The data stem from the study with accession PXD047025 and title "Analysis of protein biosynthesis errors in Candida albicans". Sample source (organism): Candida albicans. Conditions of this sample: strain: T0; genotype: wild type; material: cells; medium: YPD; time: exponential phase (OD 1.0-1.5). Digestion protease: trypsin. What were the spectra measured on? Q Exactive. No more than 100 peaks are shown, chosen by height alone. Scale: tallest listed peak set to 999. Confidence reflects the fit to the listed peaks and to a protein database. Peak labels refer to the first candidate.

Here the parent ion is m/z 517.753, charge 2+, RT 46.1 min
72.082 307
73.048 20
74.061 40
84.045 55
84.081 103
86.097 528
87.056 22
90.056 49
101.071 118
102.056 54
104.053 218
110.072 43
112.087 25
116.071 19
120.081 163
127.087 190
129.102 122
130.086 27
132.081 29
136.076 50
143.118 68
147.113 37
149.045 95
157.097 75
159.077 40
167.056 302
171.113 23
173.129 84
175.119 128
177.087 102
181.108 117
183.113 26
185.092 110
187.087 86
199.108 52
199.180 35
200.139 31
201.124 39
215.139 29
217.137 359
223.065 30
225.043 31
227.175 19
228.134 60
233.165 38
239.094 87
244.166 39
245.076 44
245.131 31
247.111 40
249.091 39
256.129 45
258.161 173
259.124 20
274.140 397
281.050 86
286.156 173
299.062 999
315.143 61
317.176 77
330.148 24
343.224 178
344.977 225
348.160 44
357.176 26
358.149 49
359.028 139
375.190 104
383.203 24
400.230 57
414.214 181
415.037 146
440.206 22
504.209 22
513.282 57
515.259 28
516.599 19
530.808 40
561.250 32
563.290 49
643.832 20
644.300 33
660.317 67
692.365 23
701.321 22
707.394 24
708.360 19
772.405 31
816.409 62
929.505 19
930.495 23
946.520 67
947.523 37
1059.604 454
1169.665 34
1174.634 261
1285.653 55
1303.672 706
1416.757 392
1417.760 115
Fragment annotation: {"90.056": "y1", "177.087": "y2", "274.140": "y3", "375.190": "y4", "286.156": "b2", "414.214": "b3", "513.282": "b4", "660.317": "b5", "159.077": "y2-H2O", "256.129": "y3-H2O", "357.176": "y4-H2O", "504.209": "y5-H2O", "258.161": "a2", "72.082": "imm. V", "74.061": "imm. T", "84.045": "imm. Q-NH3", "101.071": "imm. Q", "104.053": "imm. M"}
Ranked matches:
* VWQVM[Oxidation]TPSA 99%
Molecular formula: C46H71N11O14S
Calculated mass: 1033.4903 Da
Share of listed intensity explained: 21%
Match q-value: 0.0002
Organism: Candida albicans
Another precursor seems to contribute: MLEDIINRYPQR, 3+, precursor 516.61. Ions: y1 175.119, b2 245.131, y3 400.230, y4 563.290, y7 946.520, y8 1059.604, y9 1174.634, y10 1303.672, y11 1416.757